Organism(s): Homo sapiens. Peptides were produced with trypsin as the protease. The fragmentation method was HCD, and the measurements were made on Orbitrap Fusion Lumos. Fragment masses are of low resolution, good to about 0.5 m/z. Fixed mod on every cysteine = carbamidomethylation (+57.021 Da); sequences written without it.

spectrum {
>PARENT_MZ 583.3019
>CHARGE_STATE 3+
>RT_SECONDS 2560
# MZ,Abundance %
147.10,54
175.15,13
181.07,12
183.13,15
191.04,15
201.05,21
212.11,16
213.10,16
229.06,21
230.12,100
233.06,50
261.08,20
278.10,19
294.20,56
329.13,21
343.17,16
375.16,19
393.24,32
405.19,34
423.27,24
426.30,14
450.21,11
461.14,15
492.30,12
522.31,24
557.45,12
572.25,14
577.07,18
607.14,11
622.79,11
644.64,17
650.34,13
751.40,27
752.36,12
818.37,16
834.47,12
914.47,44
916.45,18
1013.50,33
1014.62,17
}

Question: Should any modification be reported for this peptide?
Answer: The answer is no.

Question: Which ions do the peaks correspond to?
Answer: 147.10 (y1), 294.20 (y2), 423.27 (y3), 212.11 (y3(2+)), 522.31 (y4), 650.34 (y5), 751.40 (y6), 914.47 (y7), 1013.50 (y8), 278.10 (b2), 393.24 (b3), 607.14 (b5), 834.47 (b7), 405.19 (y3-H2O), 261.08 (b2-NH3), 375.16 (b3-H2O), 752.36 (y6 M+1), 1014.62 (y8 M+1)

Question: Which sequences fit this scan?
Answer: YNDITKVYTQVEFK
Conf.: near certain
Runners-up: none

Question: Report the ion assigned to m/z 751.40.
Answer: mz=751.40; ion=y6; description=the last 6 residues (TQVEFK), charge 1+